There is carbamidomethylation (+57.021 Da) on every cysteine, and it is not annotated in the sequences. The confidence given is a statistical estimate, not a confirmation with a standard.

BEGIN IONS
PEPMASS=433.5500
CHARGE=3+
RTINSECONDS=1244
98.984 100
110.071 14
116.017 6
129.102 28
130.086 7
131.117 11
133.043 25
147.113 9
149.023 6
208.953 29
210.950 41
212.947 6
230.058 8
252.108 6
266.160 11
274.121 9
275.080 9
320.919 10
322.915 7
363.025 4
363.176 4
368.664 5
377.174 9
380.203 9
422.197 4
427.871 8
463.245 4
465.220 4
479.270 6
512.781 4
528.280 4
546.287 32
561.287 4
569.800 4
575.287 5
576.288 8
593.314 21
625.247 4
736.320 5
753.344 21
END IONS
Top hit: CNVNHKPSNTK, probability 0.90
PTMs: only the fixed ones
Calculated monoisotopic mass: 1297.6197 Da
Mass error: +6.5 ppm
Bond coverage: 6 of 10
Observed mass: 1297.628 Da
Stretches of unproven order: N4-H5, P7-T10
Interpreted peaks:
mz,ion
147.113,y1
546.287,y5
463.245,y8^2
512.781,y9^2
569.800,y10^2
380.203,y10^3
275.080,b2
625.247,b5
753.344,b6
377.174,b6^2
129.102,y1-H2O
130.086,y1-NH3
528.280,y5-H2O
561.287,y10-NH3^2
736.320,b6-NH3
368.664,b6-NH3^2
133.043,a1
427.871,parent-NH3^3
465.220,NVNH internal
479.270,VNHK internal
110.071,imm. H

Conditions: The sample derives from Homo sapiens. Spectra were acquired by HCD fragmentation.